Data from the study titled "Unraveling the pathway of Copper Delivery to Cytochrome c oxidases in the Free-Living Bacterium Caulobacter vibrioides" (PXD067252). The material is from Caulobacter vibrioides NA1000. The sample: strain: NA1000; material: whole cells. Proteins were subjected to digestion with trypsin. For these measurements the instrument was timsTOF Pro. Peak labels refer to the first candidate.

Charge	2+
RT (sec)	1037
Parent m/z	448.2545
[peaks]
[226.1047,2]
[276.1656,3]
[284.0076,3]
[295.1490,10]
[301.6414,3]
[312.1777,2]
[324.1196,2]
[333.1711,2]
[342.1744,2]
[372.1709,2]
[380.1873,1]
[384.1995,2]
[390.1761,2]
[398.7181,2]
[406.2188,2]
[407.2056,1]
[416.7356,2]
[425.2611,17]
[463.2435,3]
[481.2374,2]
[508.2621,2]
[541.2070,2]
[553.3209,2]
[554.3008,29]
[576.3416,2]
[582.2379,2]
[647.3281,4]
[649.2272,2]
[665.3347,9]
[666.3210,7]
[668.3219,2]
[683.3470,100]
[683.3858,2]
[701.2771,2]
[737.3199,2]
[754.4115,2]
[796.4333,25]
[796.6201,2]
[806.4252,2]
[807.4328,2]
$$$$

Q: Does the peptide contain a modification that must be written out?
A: No, none to report.

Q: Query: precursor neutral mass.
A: 894.494 Da, obtained as 2 × (m/z − 1.00728).

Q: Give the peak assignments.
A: y5 = 683.3470; y4 = 554.3008; y6 = 796.4333; y3 = 425.2611; y2-NH3 = 295.1490; y5-H2O = 665.3347; y5-NH3 = 666.3210; y5^2+ = 342.1744; y6^2+ = 398.7181; y5-H2O^2+ = 333.1711; y2 = 312.1777

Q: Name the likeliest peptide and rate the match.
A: VIEEIHR
Estimated confidence: secure

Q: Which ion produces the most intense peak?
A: m/z: 683.3470 | Ion: y5 | Description: the last 5 residues (EEIHR), charge 1+

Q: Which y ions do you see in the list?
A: y2, y3, y4, y5 and y6.